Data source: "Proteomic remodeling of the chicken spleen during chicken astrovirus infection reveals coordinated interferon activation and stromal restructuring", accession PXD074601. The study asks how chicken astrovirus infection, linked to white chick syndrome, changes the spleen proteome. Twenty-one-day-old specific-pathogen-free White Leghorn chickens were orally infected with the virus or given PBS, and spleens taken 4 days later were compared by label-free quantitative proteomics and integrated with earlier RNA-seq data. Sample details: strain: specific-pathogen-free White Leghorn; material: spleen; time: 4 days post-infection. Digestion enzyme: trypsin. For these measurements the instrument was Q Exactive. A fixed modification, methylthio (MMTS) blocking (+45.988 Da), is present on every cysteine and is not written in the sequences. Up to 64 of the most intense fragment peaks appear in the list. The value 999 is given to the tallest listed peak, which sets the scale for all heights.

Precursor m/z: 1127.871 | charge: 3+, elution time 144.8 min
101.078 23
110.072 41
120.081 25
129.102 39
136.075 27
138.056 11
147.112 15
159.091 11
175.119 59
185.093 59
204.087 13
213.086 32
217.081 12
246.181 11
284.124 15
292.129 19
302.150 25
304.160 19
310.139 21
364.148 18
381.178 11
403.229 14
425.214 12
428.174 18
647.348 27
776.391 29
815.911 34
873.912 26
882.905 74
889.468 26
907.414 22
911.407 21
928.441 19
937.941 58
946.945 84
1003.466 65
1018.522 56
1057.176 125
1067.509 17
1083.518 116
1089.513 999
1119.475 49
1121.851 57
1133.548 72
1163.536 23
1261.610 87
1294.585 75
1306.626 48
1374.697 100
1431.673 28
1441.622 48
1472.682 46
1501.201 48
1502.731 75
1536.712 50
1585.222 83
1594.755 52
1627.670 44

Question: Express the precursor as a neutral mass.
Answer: The calculation (m/z − 1.00728) × 3 returns 3380.591 Da.

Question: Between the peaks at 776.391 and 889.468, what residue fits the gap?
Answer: A residue mass of 113.084, that of leucine or isoleucine (L/I), matches the observed gap of 113.077.

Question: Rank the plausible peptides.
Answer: DPPAGPEKEQELSEEDKQLQDELEMLVER
P(correct): 0.99

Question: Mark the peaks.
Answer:
1057.176	y(27)(3+)
1374.697	y(11)
1261.610	y(10)
1294.585	b(23)-H2O(2+)
1502.731	y(12)
1133.548	y(9)
175.119	y(1)
185.093	a(2)
1121.851	p-H2O(3+)
1018.522	y(8)
1536.712	y(26)(2+)
1501.201	y(25)(2+)
1472.682	y(24)(2+)
213.086	b(2)
776.391	y(6)
647.348	y(5)
889.468	y(7)
310.139	b(3)
292.129	b(3)-H2O
304.160	y(2)
284.124	internal GPE
403.229	y(3)
381.178	b(4)